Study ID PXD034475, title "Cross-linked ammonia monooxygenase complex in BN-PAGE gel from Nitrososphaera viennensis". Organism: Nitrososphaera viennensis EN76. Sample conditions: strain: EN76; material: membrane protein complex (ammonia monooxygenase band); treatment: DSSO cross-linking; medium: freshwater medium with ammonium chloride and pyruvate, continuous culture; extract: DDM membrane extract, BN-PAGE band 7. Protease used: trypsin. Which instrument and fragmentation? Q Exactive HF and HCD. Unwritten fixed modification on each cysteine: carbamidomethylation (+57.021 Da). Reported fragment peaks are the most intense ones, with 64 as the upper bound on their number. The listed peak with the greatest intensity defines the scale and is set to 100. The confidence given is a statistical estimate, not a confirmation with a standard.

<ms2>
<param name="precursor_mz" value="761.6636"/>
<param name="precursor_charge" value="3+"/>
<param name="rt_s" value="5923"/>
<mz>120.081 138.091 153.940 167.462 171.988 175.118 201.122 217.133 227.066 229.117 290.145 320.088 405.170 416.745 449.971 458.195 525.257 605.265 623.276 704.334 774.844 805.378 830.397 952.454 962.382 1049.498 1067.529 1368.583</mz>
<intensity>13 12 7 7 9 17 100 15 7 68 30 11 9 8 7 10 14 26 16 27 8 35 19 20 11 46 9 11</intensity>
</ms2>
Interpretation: DIIDSQGDAGDM(+15.99)PFTVFAN(-17.03)DR - 70%
Ion assignments:
ion	m/z
imm. F	120.081
y1+	175.118
a2+	201.122
b2+	229.117
y2+	290.145
internal GDM(+15.99)	320.088
y4+	458.195
y9++	525.257
y5+	605.265
y6+	704.334
y7+	805.378
y8+	952.454
y18-H2O++	962.382
y9+	1049.498
y12+	1368.583